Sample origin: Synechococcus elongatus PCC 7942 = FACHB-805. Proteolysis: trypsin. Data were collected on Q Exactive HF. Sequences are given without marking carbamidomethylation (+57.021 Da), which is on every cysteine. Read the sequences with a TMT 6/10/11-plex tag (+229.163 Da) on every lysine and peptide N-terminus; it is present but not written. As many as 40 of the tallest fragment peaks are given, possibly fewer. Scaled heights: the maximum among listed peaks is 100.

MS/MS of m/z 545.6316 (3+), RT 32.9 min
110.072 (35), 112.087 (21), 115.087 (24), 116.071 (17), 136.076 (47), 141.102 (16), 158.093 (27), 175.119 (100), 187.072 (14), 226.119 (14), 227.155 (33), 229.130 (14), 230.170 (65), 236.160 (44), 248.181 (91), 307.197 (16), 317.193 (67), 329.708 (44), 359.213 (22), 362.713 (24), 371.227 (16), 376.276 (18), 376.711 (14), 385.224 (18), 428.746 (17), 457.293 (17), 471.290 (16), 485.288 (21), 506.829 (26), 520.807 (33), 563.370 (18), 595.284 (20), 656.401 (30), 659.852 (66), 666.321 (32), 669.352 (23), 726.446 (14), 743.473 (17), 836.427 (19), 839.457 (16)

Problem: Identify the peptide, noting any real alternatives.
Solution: DRGQLGLAYDAAR
Probability correct: 99%

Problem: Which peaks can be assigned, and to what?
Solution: imm. R-NH3 = 112.087 | imm. Y = 136.076 | y(1)-NH3 = 158.093 | y(1) = 175.119 | internal-DA = 187.072 | y(2)-NH3 = 229.130 | whole tag = 230.170 | y(3) = 317.193 | b(6)^2 = 428.746 | b(7)^2 = 485.288 | b(8)^2 = 520.807 | y(5) = 595.284 | b(10)^2 = 659.852 | y(6) = 666.321 | b(4)-NH3 = 669.352 | y(8) = 836.427 | b(6)-NH3 = 839.457

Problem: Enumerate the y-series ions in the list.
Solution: y1, y3, y5, y6 and y8.